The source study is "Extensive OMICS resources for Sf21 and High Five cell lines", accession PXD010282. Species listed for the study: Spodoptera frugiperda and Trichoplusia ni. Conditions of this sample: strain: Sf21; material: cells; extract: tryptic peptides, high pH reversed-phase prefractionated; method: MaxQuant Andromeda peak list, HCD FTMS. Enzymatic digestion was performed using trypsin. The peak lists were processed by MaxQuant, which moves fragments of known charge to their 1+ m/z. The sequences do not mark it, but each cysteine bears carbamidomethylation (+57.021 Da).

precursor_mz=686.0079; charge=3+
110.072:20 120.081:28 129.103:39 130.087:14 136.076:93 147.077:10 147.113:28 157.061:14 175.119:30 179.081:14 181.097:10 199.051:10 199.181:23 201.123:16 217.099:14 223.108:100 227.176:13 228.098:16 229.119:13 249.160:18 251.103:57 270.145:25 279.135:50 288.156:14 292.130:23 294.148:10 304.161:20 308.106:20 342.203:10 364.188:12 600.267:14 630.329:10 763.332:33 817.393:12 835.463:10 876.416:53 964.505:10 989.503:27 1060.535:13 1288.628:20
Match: SYLYQINNAILYCHQR
Estimated probability: 0.99
Chemical formula: C92H138N26O26S; Theoretical neutral mass: 2054.9996 Da; Precursor error: +1.1 ppm; Intensity explained: 55%; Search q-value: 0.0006; Order not fixed by the main ion series: S1-Y2, Y4-I6, C13-Q15
Matched peaks:
a2	223.11
imm(Y)	136.08
b2	251.10
y6	876.42
y5	763.33
y1	175.12
y7	989.50
internal IL-CO	199.18
internal YQ	292.13
y10	1288.63
imm(H)	110.07
y4	600.27
y8	1060.54
internal IL	227.18
b3	364.19